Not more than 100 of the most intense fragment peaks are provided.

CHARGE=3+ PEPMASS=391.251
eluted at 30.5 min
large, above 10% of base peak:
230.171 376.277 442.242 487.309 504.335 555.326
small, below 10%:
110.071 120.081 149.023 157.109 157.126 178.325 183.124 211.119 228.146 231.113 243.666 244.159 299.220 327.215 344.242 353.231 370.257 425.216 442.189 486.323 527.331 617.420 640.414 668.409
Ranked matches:
* RAVDLIQK(+229.16), probability 99%
Modified residues: a TMT 6/10/11-plex tag on K8; Matched intensity: 89%; Backbone bonds with an ion: 6 of 7; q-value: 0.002; Organism: Homo sapiens; Neutral mass: 1170.731 Da
Matched peaks:
b4 442.242
y2 504.335
b5 555.326
y1 376.277
y2-17 487.309
tag ion 230.171
b4-17 425.216
a5 527.331
a6 640.414
y2-18 486.323
b3 327.215
y2-17^2 244.159
a3 299.220
b2-17 211.119
b6 668.409
b2 228.146
y3 617.420

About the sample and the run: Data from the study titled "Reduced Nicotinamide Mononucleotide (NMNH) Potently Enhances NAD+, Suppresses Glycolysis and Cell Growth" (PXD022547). organism=Homo sapiens. The digesting enzyme was trypsin. Spectra from Orbitrap Fusion Lumos, fragmentation method HCD.